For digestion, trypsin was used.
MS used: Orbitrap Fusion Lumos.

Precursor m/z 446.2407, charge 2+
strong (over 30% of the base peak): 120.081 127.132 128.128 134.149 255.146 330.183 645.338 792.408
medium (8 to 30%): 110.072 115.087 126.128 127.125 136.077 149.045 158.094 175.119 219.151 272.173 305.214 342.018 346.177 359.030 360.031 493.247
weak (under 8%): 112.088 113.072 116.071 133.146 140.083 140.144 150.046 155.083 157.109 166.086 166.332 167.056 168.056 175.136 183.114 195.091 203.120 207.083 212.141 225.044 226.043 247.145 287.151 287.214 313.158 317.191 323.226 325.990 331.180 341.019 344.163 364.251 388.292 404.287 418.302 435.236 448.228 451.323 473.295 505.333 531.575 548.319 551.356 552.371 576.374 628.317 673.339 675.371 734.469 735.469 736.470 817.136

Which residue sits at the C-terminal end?
The residue is arginine (R).

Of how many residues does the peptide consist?
Length: 7 residues.

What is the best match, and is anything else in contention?
- VFN[-17.0265]LYPR: 90%

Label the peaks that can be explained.
112.088 imm R-NH3 | 120.081 imm F | 136.077 imm Y | 157.109 y1-H2O | 158.094 y1-NH3 | 175.119 y1 | 219.151 a2 | 247.145 b2 | 255.146 y2-NH3 | 272.173 y2 | 344.163 b3 | 435.236 y3 | 548.319 y4 | 628.317 y5-NH3 | 645.338 y5 | 792.408 y6

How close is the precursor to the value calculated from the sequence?
Error +2.0 ppm vs. calculated m/z 446.2398.

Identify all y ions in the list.
y1, y2, y3, y4, y5 and y6.

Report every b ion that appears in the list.
b2 and b3.

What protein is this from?
Dihydropyrimidinase-related protein 2 (Dpysl2, O08553), residues 391 to 397.